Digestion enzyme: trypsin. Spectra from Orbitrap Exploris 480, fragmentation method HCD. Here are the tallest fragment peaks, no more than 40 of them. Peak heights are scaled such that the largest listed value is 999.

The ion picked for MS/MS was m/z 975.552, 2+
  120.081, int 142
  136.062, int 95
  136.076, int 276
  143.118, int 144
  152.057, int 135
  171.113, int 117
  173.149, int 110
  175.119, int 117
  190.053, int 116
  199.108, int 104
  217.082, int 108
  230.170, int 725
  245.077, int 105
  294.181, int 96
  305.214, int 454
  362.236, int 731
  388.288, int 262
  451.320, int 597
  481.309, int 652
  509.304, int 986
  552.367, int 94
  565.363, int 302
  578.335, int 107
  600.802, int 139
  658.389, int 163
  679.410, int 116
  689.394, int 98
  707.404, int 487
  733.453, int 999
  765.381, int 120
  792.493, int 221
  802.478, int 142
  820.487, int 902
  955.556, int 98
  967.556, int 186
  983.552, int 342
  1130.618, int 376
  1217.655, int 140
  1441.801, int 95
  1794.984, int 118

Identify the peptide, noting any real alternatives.
[+304.2071]-GFPTIYFSPANK[+304.2071]
Estimated confidence: 0.99

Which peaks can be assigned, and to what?
451.320 = y1 +K[+304.2071] | 565.363 = y2 +N | 733.453 = y4 +PA | 967.556 = y6 +FS | 1441.801 = y10 | 362.236 = b1 +[+304.2071]-G | 509.304 = b2 +F | 707.404 = b4 +PT | 820.487 = b5 +I | 983.552 = b6 +Y | 1130.618 = b7 +F | 1217.655 = b8 +S | 689.394 = b4-H2O | 802.478 = b5-H2O | 481.309 = a2 | 679.410 = a4 | 792.493 = a5 | 955.556 = a6 | 171.113 = int. PT-CO | 199.108 = int. PT | 120.081 = immonium F | 136.076 = immonium Y | 305.214 = tag ion

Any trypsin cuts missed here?
Count: 0.

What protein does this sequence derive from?
Protein disulfide-isomerase A3 (PDIA3, P30101), residues 449 to 460.